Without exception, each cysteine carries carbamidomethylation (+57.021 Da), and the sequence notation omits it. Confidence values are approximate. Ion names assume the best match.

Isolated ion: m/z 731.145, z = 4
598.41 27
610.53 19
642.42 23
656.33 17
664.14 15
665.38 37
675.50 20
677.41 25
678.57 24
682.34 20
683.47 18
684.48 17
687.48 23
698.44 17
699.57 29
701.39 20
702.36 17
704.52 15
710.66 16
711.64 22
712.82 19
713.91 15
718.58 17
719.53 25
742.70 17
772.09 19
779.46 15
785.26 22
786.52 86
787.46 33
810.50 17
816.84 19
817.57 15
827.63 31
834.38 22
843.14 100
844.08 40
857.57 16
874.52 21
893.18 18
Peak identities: y13(2+) 699.57; y15(2+) 786.52; y16(2+) 843.14; b6 682.34; b7 810.50; b13(2+) 719.53; b6-NH3 665.38
Top hit: LNDILLQLNSLISSVQEHGNSLDAISK
Assignment confidence: 90%
Other possibilities: none close
Modified residues: none; Formula: C126H213N35O44; Explained intensity: 32%; Bond coverage: 6 of 26; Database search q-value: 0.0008; Organism: Mus musculus; Residues whose order the peaks leave open: L1-L6, L8-L11, V15-K27

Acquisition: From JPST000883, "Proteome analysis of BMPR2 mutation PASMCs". The sample derives from Mus musculus. Conditions of this sample: material: pulmonary artery smooth muscle cells; genotype: BMPR2 mutant, PERK conditional knockout; treatment: hypoxia. Digested with trypsin. The measurements were made on Orbitrap Fusion ETD. Fragment tolerance: 0.5 m/z.